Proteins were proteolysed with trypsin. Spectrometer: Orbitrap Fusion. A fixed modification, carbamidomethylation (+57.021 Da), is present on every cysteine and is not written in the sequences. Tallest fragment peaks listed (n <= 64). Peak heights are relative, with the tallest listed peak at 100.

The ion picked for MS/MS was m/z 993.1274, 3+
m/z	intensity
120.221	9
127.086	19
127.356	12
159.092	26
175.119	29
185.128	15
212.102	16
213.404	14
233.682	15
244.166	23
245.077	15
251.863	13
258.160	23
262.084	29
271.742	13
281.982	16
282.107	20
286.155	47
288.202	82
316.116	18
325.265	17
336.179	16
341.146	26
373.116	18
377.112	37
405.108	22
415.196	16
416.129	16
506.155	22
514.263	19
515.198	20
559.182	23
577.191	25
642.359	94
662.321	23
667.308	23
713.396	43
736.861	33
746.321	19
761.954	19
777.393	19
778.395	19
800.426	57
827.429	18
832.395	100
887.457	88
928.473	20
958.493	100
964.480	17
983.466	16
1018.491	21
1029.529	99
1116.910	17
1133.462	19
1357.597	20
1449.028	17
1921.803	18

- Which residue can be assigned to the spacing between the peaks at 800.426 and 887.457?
  The match is serine (S): gap 87.031, residue mass 87.032.

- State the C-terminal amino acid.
  R = arginine.

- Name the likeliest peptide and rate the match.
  {"TCDEALDWMAEKEQQLAASSAPAADLR": "99%"}

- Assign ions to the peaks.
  [(175.12, "y1"), (288.20, "y2"), (642.36, "y6"), (713.40, "y7"), (800.43, "y8"), (887.46, "y9"), (958.49, "y10"), (1029.53, "y11"), (928.47, "y18^2"), (262.08, "b2"), (377.11, "b3"), (506.16, "b4"), (577.19, "b5"), (559.18, "b5-H2O"), (185.13, "int. AL"), (245.08, "int. DE"), (316.12, "int. DEA"), (405.11, "int. CDE"), (415.20, "int. LDW"), (514.26, "int. KEQQ"), (159.09, "imm(W)")]

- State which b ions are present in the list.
  b2, b3, b4 and b5.

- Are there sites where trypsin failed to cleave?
  1, after K12.

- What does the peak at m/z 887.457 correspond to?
  At m/z 887.457: y9, corresponding to the last 9 residues (SSAPAADLR), charge 1+.